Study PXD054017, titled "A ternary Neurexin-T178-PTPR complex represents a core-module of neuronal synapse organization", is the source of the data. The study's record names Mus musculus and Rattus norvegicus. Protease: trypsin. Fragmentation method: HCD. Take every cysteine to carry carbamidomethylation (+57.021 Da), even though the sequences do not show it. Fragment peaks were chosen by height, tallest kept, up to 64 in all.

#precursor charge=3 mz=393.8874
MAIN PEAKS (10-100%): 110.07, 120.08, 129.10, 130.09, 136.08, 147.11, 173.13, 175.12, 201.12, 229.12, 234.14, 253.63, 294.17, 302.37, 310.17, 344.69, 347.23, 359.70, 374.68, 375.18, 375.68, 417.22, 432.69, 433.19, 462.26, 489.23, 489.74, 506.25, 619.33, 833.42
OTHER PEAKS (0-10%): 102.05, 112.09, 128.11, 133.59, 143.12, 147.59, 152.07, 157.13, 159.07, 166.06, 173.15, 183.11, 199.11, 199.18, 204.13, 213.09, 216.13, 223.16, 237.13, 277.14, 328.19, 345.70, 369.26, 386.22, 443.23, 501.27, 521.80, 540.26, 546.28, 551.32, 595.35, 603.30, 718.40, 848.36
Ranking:
1. HRPDLVDLSK, probability 99%
Formula: C51H86N16O16
Share of listed intensity explained: 61%
Bonds covered: 8 of 9
Order not shown by the fragments: P3-D4
Ion assignments: LS-CO internal = 173.13, b7²⁺ = 417.22, b4²⁺ = 253.63, y1-H2O = 129.10, b7 = 833.42, y1-NH3 = 130.09, y1 = 147.11, immonium H = 110.07, LS internal = 201.12, b5 = 619.33, y2 = 234.14, b4 = 506.25, b5²⁺ = 310.17, y4 = 462.26, DL internal = 229.12, b2 = 294.17, y3 = 347.23, b6²⁺ = 359.70, y2-H2O = 216.13, b2-NH3 = 277.14, b6 = 718.40, immonium R-NH3 = 112.09, b2²⁺ = 147.59, y7-H2O²⁺ = 386.22, PDLVD internal = 540.26, PD internal = 213.09, DLV internal = 328.19, LS-H2O internal = 183.11, y9²⁺ = 521.80